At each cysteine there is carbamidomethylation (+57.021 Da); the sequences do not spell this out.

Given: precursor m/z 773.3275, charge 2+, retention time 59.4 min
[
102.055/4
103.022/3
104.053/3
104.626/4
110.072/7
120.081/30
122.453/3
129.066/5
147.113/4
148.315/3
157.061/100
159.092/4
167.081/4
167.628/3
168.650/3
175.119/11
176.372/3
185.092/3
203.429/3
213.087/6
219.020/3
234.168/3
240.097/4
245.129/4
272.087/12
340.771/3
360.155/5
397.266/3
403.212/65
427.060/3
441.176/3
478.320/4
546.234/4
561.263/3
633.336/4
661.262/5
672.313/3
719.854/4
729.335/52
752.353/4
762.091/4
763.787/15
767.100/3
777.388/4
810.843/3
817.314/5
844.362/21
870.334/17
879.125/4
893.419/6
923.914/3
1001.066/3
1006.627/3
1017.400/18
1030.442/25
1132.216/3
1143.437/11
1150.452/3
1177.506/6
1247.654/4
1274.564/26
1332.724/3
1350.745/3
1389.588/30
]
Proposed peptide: (+42.01)-GGDPFWDGPGDPMR (99%)
Mods: acetylation on the N-terminus
Chemical formula: C68H92N18O22S
Bond coverage: 9 of 13
Species: Homo sapiens
Neutral mass: 1544.640 Da
Ion assignments: immonium M 104.053 | immonium F 120.081 | a2 129.066 | b2 157.061 | immonium W 159.092 | y1 175.119 | internal-DP-CO 185.092 | internal-DP 213.087 | internal-PF 245.129 | b3 272.087 | internal-DPF 360.155 | y3 403.212 | internal-DPFW 546.234 | y6 672.313 | y7 729.335 | b7 817.314 | y8 844.362 | y9 1030.442 | b11 1143.437 | y10 1177.506 | y11 1274.564 | y12 1389.588

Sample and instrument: The biological source of the sample is Homo sapiens. U2OS cells expressing lysine-deficient SUMO (K0-SUMO); SUMO-conjugated proteins purified, digested with Lys-C, SUMO-modified peptides enriched, measured unfractionated and in fractions F0-F6 on a Q Exactive HF. MS2 fragmentation method: HCD.